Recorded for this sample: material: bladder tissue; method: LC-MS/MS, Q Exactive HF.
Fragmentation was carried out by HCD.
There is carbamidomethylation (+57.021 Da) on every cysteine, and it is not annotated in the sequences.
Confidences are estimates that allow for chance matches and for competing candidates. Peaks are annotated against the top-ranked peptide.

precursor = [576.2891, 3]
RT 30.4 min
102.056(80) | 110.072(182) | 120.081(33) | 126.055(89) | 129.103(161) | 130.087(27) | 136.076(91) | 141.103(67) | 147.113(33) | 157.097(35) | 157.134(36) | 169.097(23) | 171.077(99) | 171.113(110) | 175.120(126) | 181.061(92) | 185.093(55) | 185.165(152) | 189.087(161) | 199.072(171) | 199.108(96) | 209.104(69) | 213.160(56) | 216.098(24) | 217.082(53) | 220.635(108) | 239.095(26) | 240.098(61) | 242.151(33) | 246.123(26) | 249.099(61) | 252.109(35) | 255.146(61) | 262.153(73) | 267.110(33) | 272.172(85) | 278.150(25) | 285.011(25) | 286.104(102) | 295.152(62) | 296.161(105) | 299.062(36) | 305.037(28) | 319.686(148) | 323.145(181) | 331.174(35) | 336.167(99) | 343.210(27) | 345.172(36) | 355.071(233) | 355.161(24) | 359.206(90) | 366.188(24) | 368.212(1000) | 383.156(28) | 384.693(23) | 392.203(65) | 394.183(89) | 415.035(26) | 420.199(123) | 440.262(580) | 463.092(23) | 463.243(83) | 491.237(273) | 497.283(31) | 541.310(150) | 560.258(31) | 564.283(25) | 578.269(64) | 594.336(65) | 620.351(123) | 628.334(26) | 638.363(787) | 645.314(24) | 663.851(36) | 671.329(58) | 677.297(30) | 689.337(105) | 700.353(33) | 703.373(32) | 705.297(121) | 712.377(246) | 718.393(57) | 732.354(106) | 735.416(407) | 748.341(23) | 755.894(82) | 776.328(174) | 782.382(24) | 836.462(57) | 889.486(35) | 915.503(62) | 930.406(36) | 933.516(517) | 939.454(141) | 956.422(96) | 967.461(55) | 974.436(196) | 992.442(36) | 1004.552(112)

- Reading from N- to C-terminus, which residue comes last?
  That is arginine (R).

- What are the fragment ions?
  m/z 175.120: y1 +R
m/z 272.172: y2 +P
m/z 343.210: y3 +A
m/z 440.262: y4 +P
m/z 220.635: y4 2+
m/z 541.310: y5 +T
m/z 638.363: y6 +P
m/z 319.686: y6 2+
m/z 735.416: y7 +P
m/z 368.212: y7 2+
m/z 836.462: y8 +T
m/z 933.516: y9 +P
m/z 1004.552: y10 +A
m/z 628.334: y13 2+ +GGH
m/z 663.851: y14 2+ +A
m/z 712.377: y15 2+ +P
m/z 755.894: y16 2+ +S
m/z 217.082: b2 +Q[+0.9840]S
m/z 992.442: b11
m/z 255.146: y2-NH3
m/z 262.153: y5-H2O 2+
m/z 620.351: y6-H2O
m/z 718.393: y7-NH3
m/z 359.206: y7-H2O 2+
m/z 915.503: y9-H2O
m/z 703.373: y15-H2O 2+
m/z 199.072: b2-H2O
m/z 286.104: b3-H2O
m/z 383.156: b4-H2O
m/z 705.297: b8-H2O
m/z 776.328: b9-H2O
m/z 974.436: b11-H2O
m/z 102.056: a1
m/z 189.087: a2
m/z 141.103: internal PA-CO
m/z 157.097: internal SP-CO
m/z 169.097: internal PA
m/z 171.113: internal PT-CO
m/z 185.093: internal SP
m/z 199.108: internal PT
m/z 209.104: internal HA
m/z 252.109: internal GGH
m/z 278.150: internal PTP-H2O
m/z 296.161: internal PTP
m/z 323.145: internal AGGH
m/z 420.199: internal PAGGH
m/z 491.237: internal PAGGHA
m/z 110.072: imm. H

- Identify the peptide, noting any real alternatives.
  * Q[+0.9840]SSPAGGHAPTPPTPAPR | 0.99

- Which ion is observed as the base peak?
  m/z 368.212 = y7 2+; the last 7 residues (PPTPAPR), charge 2+.

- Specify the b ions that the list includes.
  b2 and b11.

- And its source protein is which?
  Programmed cell death 6-interacting protein (PDCD6IP, Q8WUM4), residues 728 to 745.

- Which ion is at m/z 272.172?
  m/z 272.172 corresponds to y2, i.e. the last 2 residues (PR), charge 1+.